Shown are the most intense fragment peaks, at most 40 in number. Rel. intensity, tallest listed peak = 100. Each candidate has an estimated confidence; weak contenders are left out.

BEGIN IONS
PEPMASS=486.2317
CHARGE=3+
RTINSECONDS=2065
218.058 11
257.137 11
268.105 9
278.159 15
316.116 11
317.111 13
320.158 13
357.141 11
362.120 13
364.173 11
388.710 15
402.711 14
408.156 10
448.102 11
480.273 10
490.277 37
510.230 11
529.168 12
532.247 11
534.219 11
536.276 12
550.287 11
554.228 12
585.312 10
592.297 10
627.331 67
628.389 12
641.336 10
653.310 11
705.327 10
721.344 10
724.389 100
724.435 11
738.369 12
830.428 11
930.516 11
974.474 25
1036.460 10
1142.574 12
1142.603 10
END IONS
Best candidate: C[Carbamidomethyl]GPAPSYPHAFPR 99%
Formula: C66H93N19O17S | Monoisotopic mass: 1455.6718 Da | Mass error: +1.0 ppm | Intensity explained: 41% | Cleavages seen: 7 of 12 | Precursor neutral mass: 1455.673 Da | Order taken from the database: C1-G2, S6-Y7, A10-R13
Annotation: 218.058: b2, 490.277: y4, 536.276: y9++, 627.331: y5, 724.389: y6, 974.474: y8, 1142.574: y10

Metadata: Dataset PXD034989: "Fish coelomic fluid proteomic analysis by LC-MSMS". Cleavage enzyme: trypsin. Analysis was carried out on timsTOF Pro.